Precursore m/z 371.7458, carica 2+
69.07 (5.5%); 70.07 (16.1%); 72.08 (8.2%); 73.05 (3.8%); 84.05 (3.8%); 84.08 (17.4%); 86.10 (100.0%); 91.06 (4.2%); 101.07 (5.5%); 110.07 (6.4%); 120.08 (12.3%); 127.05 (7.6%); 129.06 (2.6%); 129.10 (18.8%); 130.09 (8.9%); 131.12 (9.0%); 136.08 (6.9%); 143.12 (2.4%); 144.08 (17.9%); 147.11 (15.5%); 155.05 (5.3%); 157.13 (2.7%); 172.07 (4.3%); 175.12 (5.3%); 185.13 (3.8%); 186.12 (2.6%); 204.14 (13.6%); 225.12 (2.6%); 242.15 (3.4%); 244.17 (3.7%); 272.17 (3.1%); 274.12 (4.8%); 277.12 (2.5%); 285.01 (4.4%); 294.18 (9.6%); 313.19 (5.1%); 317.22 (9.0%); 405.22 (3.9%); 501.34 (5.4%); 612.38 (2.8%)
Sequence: IQALLGK 99%
Mods: none
Monoisotopic mass: 741.4749 Da
Error: +2.9 ppm
Intensity explained: 60%
Bonds covered: 5 of 6
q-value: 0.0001
Protein's organism: Kuenenia stuttgartiensis
Precursor neutral mass: 741.477 Da
Peaks accounted for: {"86.10": "immonium L/I", "129.10": "y1-H2O", "84.08": "immonium K-NH3", "147.11": "y1", "204.14": "y2", "317.22": "y3", "130.09": "y1-NH3", "101.07": "immonium Q", "501.34": "y5", "313.19": "b3", "84.05": "immonium Q-NH3", "185.13": "int. AL", "242.15": "b2", "612.38": "y6-NH3", "157.13": "int. AL-CO", "225.12": "b2-NH3", "186.12": "y2-H2O"}

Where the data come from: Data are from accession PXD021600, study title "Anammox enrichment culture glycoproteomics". Species listed for the study: Candidatus Kuenenia stuttgartensis and Candidatus Brocadia sapporoensis. The sample: material: enrichment culture biomass. enzyme=trypsin. Peptides were fragmented with HCD and the spectra were recorded on Q Exactive.